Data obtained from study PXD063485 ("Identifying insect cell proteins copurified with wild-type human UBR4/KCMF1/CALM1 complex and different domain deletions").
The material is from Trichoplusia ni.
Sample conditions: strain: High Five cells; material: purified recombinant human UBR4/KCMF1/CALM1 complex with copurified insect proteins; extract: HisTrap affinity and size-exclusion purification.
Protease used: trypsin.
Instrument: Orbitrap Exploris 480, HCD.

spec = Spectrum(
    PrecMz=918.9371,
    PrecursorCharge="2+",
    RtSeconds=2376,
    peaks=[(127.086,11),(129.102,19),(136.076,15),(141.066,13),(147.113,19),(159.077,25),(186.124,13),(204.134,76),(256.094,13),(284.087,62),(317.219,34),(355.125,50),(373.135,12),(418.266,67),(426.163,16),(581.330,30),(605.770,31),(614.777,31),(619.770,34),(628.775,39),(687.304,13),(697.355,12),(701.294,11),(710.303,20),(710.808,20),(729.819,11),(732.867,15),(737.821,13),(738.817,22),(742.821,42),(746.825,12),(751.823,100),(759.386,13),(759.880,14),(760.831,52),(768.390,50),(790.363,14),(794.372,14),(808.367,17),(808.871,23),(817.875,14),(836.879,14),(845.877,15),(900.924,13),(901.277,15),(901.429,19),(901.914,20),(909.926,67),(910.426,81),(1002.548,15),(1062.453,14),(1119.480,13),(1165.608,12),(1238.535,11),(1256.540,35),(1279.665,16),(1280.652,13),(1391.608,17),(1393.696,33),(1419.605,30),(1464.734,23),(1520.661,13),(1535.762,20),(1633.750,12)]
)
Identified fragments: y1 +K = 147.113, y2 +G = 204.134, y3 +I = 317.219, y4 +T = 418.266, y5 +Y = 581.330, y9 = 1002.548, y10 +Y = 1165.608, y11 +N = 1279.665, y12 +N = 1393.696, y12^2 = 697.355, y13 +A = 1464.734, y13^2 = 732.867, y14 +A = 1535.762, y14^2 = 768.390, b3 +E[+57.0215]DA = 373.135, b9 = 1062.453, b10 +G = 1119.480, b11 +H = 1256.540, b11^2 = 628.775, b12 +Y = 1419.605, b12^2 = 710.303, b13 +T = 1520.661, b13^2 = 760.831, b14 +I = 1633.750, b15^2 +G = 845.877, y1-H2O = 129.102, y2-H2O = 186.124, y14-H2O^2 = 759.386, y14-NH3^2 = 759.880, b2-H2O = 284.087, b3-H2O = 355.125, b4-H2O = 426.163, b11-H2O = 1238.535, b11-H2O^2 = 619.770, b12-H2O^2 = 701.294, b13-H2O^2 = 751.823, b14-H2O^2 = 808.367, b15-H2O^2 = 836.879, a1 = 159.077, a12 = 1391.608, parent-H2O^2 = 909.926, parent-NH3^2 = 910.426, immonium Y = 136.076, b12^2 isotope = 710.808, b14-H2O^2 isotope = 808.871
Assignment: E[+57.0215]DAANNYARGHYTIGK
Probability: 35%
Runners-up: ED[+57.0215]AANNYARGHYTIGK (confidence 30%); [+57.0215]-EDAANNYARGHYTIGK (confidence 10%)
Same sequence; the site is what is uncertain.